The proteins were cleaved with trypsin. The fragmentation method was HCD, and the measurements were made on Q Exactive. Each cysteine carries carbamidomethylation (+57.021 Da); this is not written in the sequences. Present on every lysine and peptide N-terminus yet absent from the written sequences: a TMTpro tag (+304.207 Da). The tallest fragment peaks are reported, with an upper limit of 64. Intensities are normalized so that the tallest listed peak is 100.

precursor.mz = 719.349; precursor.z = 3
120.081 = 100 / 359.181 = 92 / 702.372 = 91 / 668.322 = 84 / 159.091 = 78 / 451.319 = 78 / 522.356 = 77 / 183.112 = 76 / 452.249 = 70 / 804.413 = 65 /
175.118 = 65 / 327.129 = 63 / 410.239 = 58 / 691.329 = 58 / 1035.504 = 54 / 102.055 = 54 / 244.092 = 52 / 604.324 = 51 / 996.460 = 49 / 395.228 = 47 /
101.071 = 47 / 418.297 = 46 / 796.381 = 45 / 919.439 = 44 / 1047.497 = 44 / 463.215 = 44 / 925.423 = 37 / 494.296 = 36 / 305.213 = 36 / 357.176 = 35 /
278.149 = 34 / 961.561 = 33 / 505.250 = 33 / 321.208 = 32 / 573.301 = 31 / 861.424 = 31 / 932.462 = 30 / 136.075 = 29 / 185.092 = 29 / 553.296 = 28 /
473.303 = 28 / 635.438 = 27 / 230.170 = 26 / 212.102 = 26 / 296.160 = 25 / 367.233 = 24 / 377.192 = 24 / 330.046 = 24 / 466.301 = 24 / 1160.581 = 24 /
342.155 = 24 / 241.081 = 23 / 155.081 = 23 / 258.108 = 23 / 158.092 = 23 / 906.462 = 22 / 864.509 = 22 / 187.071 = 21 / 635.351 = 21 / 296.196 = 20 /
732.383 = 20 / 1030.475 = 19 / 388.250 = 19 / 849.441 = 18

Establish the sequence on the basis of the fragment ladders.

Charge 3+ and m/z 719.349 put the neutral mass of the precursor at 2155.025 Da.

Start at 19.018 (water plus a proton) and follow the y series from the C-terminus:
y1 175.118: +156.100 = R
y? 377.192: +202.074 = possibly A + M, or D + S
y? 505.250: +128.058 = Q
y? 691.329: +186.079 = W
y? 804.413: +113.084 = L/I
y? 919.439: +115.026 = D
y? 1047.497: +128.058 = Q
y? 1160.581: +113.084 = L/I
Spacing between the final y ion and MH+: 995.45 = a gap, not read here

Reading from the N-terminal end, the b series starts at a proton (1.007):
b1 452.249: +451.242 = M(+15.99) with the terminal +304.21
b2 553.296: +101.047 = T
b3 668.322: +115.026 = D
b4 796.381: +128.059 = Q
b5 925.423: +129.042 = E
b6 996.460: +71.037 = A

Together the steps give M[Oxidation]TDQEALQDLWQ[202.074 Da]R, with each open stretch written as its mass. Each L may be isoleucine.

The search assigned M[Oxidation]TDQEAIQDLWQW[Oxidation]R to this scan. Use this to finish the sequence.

- W[Oxidation]: calculated 202.074, observed 202.074
Its calculated mass is 2155.033 Da, and the precursor gives 2155.025.

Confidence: highly likely, 90%
Identified fragments:
ion	m/z
imm Q	101.071
imm E	102.055
y_1-17	158.092
imm W	159.091
y_1	175.118
cleaved tag	305.213
internal IQD	357.176
y_2-18	359.181
y_2	377.192
b_1	452.249
y_3	505.250
b_2	553.296
b_3-64	604.324
b_3	668.322
y_4	691.329
b_4-64	732.383
b_4	796.381
y_5	804.413
b_5-64	861.424
y_6	919.439
b_5	925.423
b_6-64	932.462
b_6	996.460
y_7-17	1030.475
y_7	1047.497
y_8	1160.581